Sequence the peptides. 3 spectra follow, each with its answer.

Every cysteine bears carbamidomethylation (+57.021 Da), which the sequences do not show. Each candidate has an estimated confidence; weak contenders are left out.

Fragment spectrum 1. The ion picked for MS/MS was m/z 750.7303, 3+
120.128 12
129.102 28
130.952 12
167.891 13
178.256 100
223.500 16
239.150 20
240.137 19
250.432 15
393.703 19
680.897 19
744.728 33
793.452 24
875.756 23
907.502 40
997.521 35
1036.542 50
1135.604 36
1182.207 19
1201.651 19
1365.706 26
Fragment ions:
  793.45 y8
  907.50 y9 +N
  1036.54 y10 +E
  1135.60 y11 +V
  1365.71 y13 +TE
  997.52 y19 2+
  129.10 y1-H2O
  239.15 b2-H2O
  240.14 b2-NH3
  744.73 parent-H2O 3+
Rank 1: QKGPDFLVTEVENGGFLGSKK
Confidence: 0.90
Alternatives: none found
Mods: none; Error: -0.1 ppm; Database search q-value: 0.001; Observed mass: 2249.169 Da

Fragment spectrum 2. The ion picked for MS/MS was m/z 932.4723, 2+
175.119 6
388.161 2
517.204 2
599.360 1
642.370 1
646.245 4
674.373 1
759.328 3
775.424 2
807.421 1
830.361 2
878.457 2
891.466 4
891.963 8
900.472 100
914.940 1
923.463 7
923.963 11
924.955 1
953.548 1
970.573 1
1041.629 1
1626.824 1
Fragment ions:
  175.12 y1 +R
  674.37 y12 2+
  807.42 y14 2+ +HE
  388.16 b3 +YSH
  517.20 b4 +E
  646.25 b5 +E
  759.33 b6 +I
  830.36 b7 +A
  599.36 y5-NH3
  970.57 y9-CH4SO
  642.37 y12-CH4SO 2+
  775.42 y14-CH4SO 2+
  900.47 parent-CH4SO 2+
  923.46 parent-H2O 2+
  923.96 parent-NH3 2+
Rank 1: YSHEEIAM[+15.9949]ATVTALRR
Confidence: 0.90
Alternatives: none found
Mods: oxidation on M8; Error: -0.4 ppm; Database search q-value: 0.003; Observed mass: 1862.930 Da

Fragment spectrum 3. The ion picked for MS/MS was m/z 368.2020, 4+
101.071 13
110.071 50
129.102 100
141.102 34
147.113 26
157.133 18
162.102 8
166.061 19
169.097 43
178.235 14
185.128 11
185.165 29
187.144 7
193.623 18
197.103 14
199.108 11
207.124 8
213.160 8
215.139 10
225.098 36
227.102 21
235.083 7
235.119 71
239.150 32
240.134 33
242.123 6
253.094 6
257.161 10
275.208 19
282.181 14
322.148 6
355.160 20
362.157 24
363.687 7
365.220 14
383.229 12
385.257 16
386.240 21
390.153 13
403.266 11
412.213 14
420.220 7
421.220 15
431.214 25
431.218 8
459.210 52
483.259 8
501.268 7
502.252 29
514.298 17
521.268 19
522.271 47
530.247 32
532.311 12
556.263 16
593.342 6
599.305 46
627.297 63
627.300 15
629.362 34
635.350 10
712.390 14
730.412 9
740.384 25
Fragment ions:
  147.11 y1 +K
  275.21 y2 +K
  403.27 y3 +Q
  532.31 y4 +E
  629.36 y5 +P
  730.41 y6 +T
  235.12 b2 +PH
  322.15 b3 +S
  459.21 b4 +H
  556.26 b5 +P
  627.30 b6 +A
  740.38 b7 +L
  421.22 b8 2+ +T
  129.10 y1-H2O
  385.26 y3-H2O
  386.24 y3-NH3
  193.62 y3-NH3 2+
  514.30 y4-H2O
  412.21 b8-H2O 2+
  207.12 a2
  431.21 a4
  599.31 a6
  712.39 a7
  282.18 internal-PAL
  355.16 internal-PEQ
  362.16 internal-HSH
  383.23 internal-PALT
  483.26 internal-PEQK
  101.07 immonium Q
  110.07 immonium H
Rank 1: PHSHPALTPEQKK
Confidence: 0.99
Alternatives: none found
Mods: none; Error: +0.2 ppm; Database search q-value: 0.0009; Observed mass: 1468.779 Da

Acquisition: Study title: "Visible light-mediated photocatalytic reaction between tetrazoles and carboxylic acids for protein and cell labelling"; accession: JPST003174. Enzyme: trypsin. The method of fragmentation was HCD.